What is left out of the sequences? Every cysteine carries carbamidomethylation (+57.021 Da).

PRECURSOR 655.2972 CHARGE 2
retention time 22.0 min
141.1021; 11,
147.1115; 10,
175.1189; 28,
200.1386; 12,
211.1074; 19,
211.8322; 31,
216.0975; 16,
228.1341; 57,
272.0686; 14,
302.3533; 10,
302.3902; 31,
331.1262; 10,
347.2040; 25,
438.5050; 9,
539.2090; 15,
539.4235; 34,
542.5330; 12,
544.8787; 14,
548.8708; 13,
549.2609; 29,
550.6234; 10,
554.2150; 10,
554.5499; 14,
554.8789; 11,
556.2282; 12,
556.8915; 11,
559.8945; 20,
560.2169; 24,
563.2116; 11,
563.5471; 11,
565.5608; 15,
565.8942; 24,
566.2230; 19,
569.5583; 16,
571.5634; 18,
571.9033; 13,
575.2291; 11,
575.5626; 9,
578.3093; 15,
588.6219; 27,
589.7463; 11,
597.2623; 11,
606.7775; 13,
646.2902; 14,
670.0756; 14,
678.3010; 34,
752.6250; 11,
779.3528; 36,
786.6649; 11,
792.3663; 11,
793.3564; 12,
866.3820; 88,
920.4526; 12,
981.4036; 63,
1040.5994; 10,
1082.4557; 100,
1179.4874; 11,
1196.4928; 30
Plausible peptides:
  INTDSTESDTAR 99%
PTMs: none
Elemental formula: C50H84N16O25
Monoisotopic mass: 1308.5794 Da
Precursor mass error: +0.4 ppm
Share of listed intensity explained: 49%
Backbone bonds with an ion: 9 of 11
Measured neutral mass: 1308.580 Da
Order taken from the database: S8-D9, T10-A11
Fragment annotation:
141.1021; 11 (none),
147.1115; 10 (none),
175.1189; 28 (y(1)),
200.1386; 12 (a(2)),
211.1074; 19 (b(2)-NH3),
211.8322; 31 (none),
216.0975; 16 (int NT),
228.1341; 57 (b(2)),
272.0686; 14 (none),
302.3533; 10 (none),
302.3902; 31 (none),
331.1262; 10 (int NTD),
347.2040; 25 (y(3)),
438.5050; 9 (none),
539.2090; 15 (none),
539.4235; 34 (none),
542.5330; 12 (none),
544.8787; 14 (none),
548.8708; 13 (none),
549.2609; 29 (y(5)),
550.6234; 10 (none),
554.2150; 10 (none),
554.5499; 14 (none),
554.8789; 11 (none),
556.2282; 12 (none),
556.8915; 11 (none),
559.8945; 20 (none),
560.2169; 24 (none),
563.2116; 11 (none),
563.5471; 11 (none),
565.5608; 15 (none),
565.8942; 24 (none),
566.2230; 19 (none),
569.5583; 16 (none),
571.5634; 18 (none),
571.9033; 13 (none),
575.2291; 11 (none),
575.5626; 9 (none),
578.3093; 15 (none),
588.6219; 27 (none),
589.7463; 11 (y(11)-H2O 2+),
597.2623; 11 (none),
606.7775; 13 (none),
646.2902; 14 (precursor-H2O 2+),
670.0756; 14 (none),
678.3010; 34 (y(6)),
752.6250; 11 (none),
779.3528; 36 (y(7)),
786.6649; 11 (none),
792.3663; 11 (none),
793.3564; 12 (none),
866.3820; 88 (y(8)),
920.4526; 12 (none),
981.4036; 63 (y(9)),
1040.5994; 10 (none),
1082.4557; 100 (y(10)),
1179.4874; 11 (y(11)-NH3),
1196.4928; 30 (y(11))

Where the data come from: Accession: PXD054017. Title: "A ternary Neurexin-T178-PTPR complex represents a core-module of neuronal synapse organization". Species listed for the study: Mus musculus and Rattus norvegicus. Conditions of this sample: material: brain membrane fraction; treatment: none (input membranes); method: Q Exactive HF-X, HCD top25. Proteins were subjected to digestion with trypsin. The method of fragmentation was HCD.